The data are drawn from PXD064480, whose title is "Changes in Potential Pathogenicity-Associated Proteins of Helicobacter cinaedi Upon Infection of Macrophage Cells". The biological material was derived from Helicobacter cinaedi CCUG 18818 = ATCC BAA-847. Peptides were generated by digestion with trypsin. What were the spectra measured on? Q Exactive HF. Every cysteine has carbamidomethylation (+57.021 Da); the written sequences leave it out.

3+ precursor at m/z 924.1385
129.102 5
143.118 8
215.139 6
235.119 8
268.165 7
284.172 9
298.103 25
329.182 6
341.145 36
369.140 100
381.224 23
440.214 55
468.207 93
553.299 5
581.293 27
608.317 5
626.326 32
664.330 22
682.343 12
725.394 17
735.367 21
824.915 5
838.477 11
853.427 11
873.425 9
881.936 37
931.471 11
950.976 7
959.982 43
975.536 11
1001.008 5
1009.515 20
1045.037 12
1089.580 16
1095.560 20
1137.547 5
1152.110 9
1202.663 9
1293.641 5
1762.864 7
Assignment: (-17.03)-QEGAVITAVGVGGGGSNMINHLVGTSPHK
How sure: firm
Modifications: cyclisation to pyroglutamate on the N-terminus
Elemental formula: C118H192N36O39S
Theoretical neutral mass: 2769.3868 Da
Precursor error: +2.5 ppm
Cleavages seen: 19 of 28
Species: Helicobacter cinaedi
Neutral mass: 2769.394 Da
Order taken from the database: Q1-G3, G14-M18, G24-S26, H28-K29
Matched peaks: 369.140 is b(4) | 468.207 is b(5) | 440.214 is a(5) | 959.982 is y(20)++ | 881.936 is y(18)++ | 341.145 is a(4) | 626.326 is y(6) | 581.293 is b(6) | 298.103 is b(3) | 381.224 is y(3) | 664.330 is b(7)-H2O | 735.367 is b(8)-H2O | 1009.515 is y(21)++ | 1095.560 is y(23)++ | 725.394 is y(7) | 1089.580 is y(10) | 682.343 is b(7) | 1045.037 is y(22)++ | 931.471 is y(19)++ | 853.427 is y(17)++ | 838.477 is y(8) | 975.536 is y(9) | 284.172 is y(2) | 873.425 is y(18)-NH3++ | 1152.110 is y(24)++ | 1202.663 is y(11) | 235.119 is internal PH | 950.976 is y(20)-H2O++ | 1762.864 is y(18) | 329.182 is internal TAVG | 215.139 is internal IT | 824.915 is y(16)++ | 553.299 is a(6) | 129.102 is y(1)-H2O | 608.317 is y(6)-H2O | 1001.008 is y(21)-NH3++